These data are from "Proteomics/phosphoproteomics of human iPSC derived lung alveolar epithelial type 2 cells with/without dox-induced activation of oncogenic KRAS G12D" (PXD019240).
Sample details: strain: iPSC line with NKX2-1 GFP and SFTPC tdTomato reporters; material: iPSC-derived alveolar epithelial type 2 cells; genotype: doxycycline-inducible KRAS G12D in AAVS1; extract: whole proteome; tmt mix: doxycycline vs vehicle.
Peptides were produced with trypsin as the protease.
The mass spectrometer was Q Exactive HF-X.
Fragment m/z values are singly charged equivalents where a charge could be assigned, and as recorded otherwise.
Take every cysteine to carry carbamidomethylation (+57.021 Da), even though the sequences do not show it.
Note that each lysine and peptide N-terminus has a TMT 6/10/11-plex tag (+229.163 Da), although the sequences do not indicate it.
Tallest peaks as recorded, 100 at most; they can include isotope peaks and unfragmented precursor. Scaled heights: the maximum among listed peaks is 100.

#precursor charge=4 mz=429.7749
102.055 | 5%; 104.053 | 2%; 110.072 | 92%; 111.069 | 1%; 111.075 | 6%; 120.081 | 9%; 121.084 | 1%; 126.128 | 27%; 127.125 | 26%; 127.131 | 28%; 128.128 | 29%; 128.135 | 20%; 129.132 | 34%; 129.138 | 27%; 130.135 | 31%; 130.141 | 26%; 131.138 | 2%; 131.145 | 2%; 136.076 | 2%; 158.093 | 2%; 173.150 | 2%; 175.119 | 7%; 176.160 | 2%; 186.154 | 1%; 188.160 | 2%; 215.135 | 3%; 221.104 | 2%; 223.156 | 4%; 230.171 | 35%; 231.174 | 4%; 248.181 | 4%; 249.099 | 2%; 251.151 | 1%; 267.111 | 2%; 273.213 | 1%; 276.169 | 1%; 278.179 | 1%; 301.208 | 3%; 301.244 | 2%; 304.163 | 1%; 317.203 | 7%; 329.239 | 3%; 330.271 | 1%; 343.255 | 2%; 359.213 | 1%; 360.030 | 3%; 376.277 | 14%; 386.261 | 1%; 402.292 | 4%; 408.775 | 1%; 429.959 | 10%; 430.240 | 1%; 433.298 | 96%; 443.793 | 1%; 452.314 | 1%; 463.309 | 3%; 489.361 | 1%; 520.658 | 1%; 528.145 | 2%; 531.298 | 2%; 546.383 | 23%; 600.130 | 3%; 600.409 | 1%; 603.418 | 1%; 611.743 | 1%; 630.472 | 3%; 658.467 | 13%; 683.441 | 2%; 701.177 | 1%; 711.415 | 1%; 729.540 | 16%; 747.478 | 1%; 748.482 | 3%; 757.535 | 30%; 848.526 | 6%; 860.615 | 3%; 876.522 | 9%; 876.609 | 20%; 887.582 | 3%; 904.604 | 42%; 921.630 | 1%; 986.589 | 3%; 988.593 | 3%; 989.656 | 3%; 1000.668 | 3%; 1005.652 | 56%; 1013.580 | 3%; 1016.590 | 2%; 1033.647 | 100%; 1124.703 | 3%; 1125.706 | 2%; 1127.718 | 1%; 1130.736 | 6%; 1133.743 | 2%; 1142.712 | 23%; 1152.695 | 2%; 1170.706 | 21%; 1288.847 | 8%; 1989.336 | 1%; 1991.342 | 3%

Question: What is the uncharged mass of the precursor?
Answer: 1715.070 Da, the result of (m/z minus 1.00728) times 4.

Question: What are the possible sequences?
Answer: AKVFEHIGK - 99%

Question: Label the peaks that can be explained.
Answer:
102.055 → immonium E
110.072 → immonium H
111.075 → immonium H isotope
120.081 → immonium F
121.084 → immonium F isotope
126.128 → tag reporter
127.125 → tag reporter
127.131 → tag reporter
128.128 → tag reporter
128.135 → tag reporter
129.132 → tag reporter
129.138 → tag reporter
130.135 → tag reporter
130.141 → tag reporter
131.138 → tag reporter
131.145 → tag reporter
223.156 → int. HI-CO
230.171 → whole tag
231.174 → whole tag isotope
249.099 → int. EH-H2O
251.151 → int. HI
267.111 → int. EH
273.213 → a1+
301.208 → b1+
376.277 → y1+
433.298 → y2+
546.383 → y3+
630.472 → a2+
658.467 → b2+
683.441 → y4+
729.540 → a3+
757.535 → b3+
876.609 → a4+
887.582 → b4-NH3+
904.604 → b4+
1005.652 → a5+
1033.647 → b5+
1142.712 → a6+
1152.695 → b6-H2O+
1170.706 → b6+

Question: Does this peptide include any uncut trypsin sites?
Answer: 1, after K2.

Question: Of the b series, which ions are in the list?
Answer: b1, b2, b3, b4, b5 and b6.

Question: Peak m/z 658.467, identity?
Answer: m/z 658.467 is labelled b2+, which refers to the first 2 residues (AK), charge 1+.

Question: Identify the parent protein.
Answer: Catalase (CAT, P04040), residues 97 to 105 (other genes whose proteins hold it: 1).